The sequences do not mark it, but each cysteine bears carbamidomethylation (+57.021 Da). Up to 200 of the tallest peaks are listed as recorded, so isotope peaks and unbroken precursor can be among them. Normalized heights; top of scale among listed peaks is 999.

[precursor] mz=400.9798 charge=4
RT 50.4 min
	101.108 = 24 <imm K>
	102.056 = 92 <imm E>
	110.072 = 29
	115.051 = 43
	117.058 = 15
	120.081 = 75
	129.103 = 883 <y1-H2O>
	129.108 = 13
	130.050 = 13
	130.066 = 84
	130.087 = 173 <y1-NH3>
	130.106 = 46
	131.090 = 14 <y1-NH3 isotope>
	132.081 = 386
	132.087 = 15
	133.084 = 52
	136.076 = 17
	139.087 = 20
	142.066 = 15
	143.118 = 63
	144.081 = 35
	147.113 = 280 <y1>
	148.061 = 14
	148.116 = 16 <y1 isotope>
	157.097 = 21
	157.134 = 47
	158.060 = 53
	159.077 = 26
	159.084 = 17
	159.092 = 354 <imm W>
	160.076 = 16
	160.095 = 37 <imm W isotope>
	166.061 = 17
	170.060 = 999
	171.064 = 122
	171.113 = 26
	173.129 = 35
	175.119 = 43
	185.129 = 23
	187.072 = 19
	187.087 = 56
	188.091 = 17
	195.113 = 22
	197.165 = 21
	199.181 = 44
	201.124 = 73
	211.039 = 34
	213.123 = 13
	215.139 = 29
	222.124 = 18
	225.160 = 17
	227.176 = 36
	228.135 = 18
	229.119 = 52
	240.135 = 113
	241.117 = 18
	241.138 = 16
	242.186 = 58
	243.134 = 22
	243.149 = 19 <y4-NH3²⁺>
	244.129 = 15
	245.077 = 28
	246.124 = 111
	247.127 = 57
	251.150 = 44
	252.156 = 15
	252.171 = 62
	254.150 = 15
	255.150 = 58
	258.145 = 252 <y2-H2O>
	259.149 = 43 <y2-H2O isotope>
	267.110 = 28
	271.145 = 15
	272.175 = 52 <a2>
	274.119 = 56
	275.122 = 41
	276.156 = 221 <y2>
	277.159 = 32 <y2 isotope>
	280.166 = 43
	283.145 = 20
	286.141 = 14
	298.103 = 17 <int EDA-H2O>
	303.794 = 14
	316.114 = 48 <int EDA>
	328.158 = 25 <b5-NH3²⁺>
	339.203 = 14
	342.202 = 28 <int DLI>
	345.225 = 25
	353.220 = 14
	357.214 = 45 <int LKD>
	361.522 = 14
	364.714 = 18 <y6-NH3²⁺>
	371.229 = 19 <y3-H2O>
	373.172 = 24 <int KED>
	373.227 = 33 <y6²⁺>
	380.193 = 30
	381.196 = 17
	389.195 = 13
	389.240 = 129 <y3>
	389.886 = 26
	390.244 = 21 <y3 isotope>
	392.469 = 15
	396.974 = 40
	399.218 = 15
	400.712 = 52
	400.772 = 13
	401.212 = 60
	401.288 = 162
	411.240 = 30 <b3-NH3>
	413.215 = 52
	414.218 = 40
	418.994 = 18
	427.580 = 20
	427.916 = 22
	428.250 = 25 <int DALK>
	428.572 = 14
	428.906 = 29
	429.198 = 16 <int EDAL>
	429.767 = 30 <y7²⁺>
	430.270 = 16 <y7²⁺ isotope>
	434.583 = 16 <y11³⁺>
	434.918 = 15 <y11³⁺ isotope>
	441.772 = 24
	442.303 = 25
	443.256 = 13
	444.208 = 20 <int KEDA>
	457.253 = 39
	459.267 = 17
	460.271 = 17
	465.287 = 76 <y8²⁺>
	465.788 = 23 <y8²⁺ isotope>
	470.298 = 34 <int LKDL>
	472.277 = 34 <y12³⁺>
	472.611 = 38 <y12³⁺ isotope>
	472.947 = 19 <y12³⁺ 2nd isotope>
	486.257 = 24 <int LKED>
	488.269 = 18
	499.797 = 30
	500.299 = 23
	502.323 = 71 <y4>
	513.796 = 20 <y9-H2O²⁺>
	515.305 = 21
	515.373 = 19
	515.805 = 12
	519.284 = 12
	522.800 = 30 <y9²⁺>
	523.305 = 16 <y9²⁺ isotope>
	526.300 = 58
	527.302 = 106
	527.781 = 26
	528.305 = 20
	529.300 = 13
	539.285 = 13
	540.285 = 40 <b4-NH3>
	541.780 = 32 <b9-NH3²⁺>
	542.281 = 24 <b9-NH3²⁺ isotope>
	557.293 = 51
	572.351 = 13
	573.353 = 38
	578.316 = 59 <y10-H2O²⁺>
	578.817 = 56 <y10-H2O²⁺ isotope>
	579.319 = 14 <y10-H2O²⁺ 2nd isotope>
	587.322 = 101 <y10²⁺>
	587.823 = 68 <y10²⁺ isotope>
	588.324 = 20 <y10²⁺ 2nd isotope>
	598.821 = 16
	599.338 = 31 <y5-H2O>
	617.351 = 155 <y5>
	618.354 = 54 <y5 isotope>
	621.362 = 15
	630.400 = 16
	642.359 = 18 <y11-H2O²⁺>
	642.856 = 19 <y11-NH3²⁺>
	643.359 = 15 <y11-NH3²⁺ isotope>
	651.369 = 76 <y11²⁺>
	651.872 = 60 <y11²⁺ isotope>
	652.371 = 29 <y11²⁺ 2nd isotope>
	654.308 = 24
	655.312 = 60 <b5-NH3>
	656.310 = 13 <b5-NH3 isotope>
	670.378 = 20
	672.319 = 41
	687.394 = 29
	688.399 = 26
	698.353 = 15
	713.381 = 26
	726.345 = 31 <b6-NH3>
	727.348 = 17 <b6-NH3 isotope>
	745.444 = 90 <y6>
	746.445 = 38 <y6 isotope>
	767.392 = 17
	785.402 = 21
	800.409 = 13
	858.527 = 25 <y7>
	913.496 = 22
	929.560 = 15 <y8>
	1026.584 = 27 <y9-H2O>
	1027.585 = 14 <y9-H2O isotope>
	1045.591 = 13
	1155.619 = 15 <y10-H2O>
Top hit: WLKEDALKDLIEK
Reliability: 0.99
Mods: none
Matched intensity: 47%
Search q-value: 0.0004
Source protein: Endoplasmin-like (LOC116304863, A0A6P8IX34)
Protein positions: 658-670
Precursor neutral mass: 1599.890 Da
Order not fixed by the main ion series: none

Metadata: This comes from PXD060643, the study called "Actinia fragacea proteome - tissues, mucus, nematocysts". The sample was taken from Actinia fragacea. The sample: extract: SDT buffer protein extract, trypsin digest. Proteolytic enzyme: trypsin. Data were collected with HCD fragmentation on Q Exactive HF.